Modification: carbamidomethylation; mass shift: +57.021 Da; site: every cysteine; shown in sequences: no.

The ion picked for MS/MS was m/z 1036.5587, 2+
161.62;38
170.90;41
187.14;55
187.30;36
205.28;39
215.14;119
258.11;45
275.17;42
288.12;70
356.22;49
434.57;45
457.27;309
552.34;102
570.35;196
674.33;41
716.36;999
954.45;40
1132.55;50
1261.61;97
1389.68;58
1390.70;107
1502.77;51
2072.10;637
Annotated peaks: 275.17 -> y2 +QK, 716.36 -> y6, 1132.55 -> y10, 1389.68 -> y12 +KE, 1502.77 -> y13 +I, 215.14 -> b2 +TI, 457.27 -> b4 +LE, 570.35 -> b5 +L, 552.34 -> b5-H2O, 187.14 -> a2, 258.11 -> internal EQ, 356.22 -> internal ILE
Best match: TILELIKESETVPNTEQK
Confidence in the match: high
Modifications: none
Theoretical neutral mass: 2071.1049 Da
Mass error: -1.0 ppm
Matched intensity: 64%
Bonds covered: 7 of 17
Protein: Uncharacterized protein (NVIE_025340, A0A060HJT4)
Position in protein: 362-379
Neutral mass: 2071.103 Da
Stretches of unproven order: T1-I2, L3-E4, K7-E8, S9-V12, P13-E16, Q17-K18

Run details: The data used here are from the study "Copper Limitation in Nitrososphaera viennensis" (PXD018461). Source species: Nitrososphaera viennensis EN76. The proteins had been digested by trypsin. The data come from Q Exactive Plus. Fragments with a clear isotope pattern were recalculated as singly charged ions.